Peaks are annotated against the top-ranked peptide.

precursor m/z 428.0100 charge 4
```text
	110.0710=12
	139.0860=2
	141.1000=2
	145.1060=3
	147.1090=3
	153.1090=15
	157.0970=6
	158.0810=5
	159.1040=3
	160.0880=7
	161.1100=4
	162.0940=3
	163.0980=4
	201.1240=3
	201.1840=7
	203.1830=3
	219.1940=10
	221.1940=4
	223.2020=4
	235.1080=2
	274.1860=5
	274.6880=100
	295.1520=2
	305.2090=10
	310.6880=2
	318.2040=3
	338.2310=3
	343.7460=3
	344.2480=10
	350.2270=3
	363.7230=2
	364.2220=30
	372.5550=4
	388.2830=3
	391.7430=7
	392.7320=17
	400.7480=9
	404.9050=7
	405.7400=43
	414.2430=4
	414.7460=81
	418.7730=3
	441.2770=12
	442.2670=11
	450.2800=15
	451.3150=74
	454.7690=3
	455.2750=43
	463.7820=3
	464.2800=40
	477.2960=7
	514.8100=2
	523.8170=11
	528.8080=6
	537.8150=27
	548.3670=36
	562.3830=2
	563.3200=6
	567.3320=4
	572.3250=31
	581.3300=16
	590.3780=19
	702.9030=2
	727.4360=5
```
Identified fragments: 110.0710 -> imm(H); 201.1240 -> int(TV); 235.1080 -> int(FS); 274.6880 -> y2²⁺; 305.2090 -> cleaved tag; 318.2040 -> y3²⁺; 364.2220 -> b4²⁺; 405.7400 -> b5-H2O²⁺; 414.7460 -> b5²⁺; 441.2770 -> y5²⁺; 451.3150 -> y1; 455.2750 -> b6-H2O²⁺; 464.2800 -> b6²⁺; 477.2960 -> b2; 528.8080 -> b7-H2O²⁺; 537.8150 -> b7²⁺; 548.3670 -> y2; 562.3830 -> a3; 572.3250 -> b8-H2O²⁺; 581.3300 -> b8²⁺; 590.3780 -> b3; 727.4360 -> b4
Peptide candidates:
#1 (+304.21)-TAIHTVFSPK(+304.21) (99%)
Precursor error: -1.4 ppm
Bonds covered: 8 of 9
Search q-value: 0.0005

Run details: Species of origin: Phaeodactylum tricornutum. Sample details: material: cells. Protein digestion was performed with trypsin. Instrument of acquisition: LTQ Orbitrap Velos.